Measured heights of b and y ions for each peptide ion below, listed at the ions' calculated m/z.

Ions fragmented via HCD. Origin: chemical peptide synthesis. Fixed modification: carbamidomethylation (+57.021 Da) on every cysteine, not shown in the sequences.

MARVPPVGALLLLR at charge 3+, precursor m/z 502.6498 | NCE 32
(175.119 15) = y1
(229.631 3) = b4++
(257.689 1) = y4++
(278.157 100) = b5++
(288.203 14) = y2
(314.231 3) = y5++
(326.684 55) = b6++
(359.186 5) = b3
(376.218 3) = b7++
(401.287 46) = y3
(404.729 12) = b8++
(440.247 14) = b9++
(458.254 18) = b4
(496.789 3) = b10++
(514.371 74) = y4
(524.847 2) = y10++
(555.307 6) = b5
(627.455 33) = y5
(652.432 1) = y12++
(687.951 4) = y13++
(698.492 13) = y6
(751.428 14) = b7
(755.514 97) = y7
(808.450 28) = b8
(854.582 12) = y8
(879.487 36) = b9
(951.635 4) = y9
(992.571 7) = b10

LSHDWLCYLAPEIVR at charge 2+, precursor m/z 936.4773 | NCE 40
(175.119 63) = y1
(201.123 4) = b2
(274.187 12) = y2
(338.182 27) = b3
(387.271 34) = y3
(453.209 76) = b4
(516.314 4) = y4
(613.367 58) = y5
(639.289 22) = b5
(684.404 50) = y6
(752.373 7) = b6
(797.488 36) = y7
(912.403 3) = b7
(960.551 45) = y8
(1075.467 3) = b8
(1120.582 100) = y9
(1188.551 1) = b9
(1233.666 66) = y10
(1419.745 52) = y11
(1534.772 34) = y12

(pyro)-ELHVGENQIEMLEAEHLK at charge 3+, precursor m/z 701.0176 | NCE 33
(147.113 9) = y1
(225.123 2) = b2
(260.197 10) = y2
(299.171 1) = y5++
(324.161 8) = b6++
(362.182 49) = b3
(363.693 1) = y6++
(381.182 30) = b7++
(397.256 34) = y3
(420.235 4) = y7++
(445.212 33) = b8++
(461.251 32) = b4
(485.755 2) = y8++
(501.754 6) = b9++
(518.272 22) = b5
(526.298 12) = y4
(550.276 2) = y9++
(566.275 3) = b10++
(597.336 37) = y5
(631.795 1) = b11++
(647.315 33) = b6
(726.378 51) = y6
(761.358 40) = b7
(820.901 1) = y14++
(839.462 44) = y7
(889.416 100) = b8
(970.503 36) = y8
(1002.500 17) = b9
(1099.545 43) = y9
(1131.543 27) = b10
(1212.629 8) = y10
(1262.583 8) = b11

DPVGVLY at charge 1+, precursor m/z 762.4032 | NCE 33
(182.081 4) = y1
(213.087 14) = b2
(295.165 15) = y2
(312.155 20) = b3
(369.177 100) = b4
(468.245 58) = b5
(581.329 15) = b6

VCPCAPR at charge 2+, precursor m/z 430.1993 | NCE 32
(175.119 2) = y1
(260.106 11) = b2
(272.172 4) = y2
(300.650 25) = y5++
(343.209 6) = y3
(380.665 5) = y6++
(503.239 12) = y4
(600.292 100) = y5
(760.323 2) = y6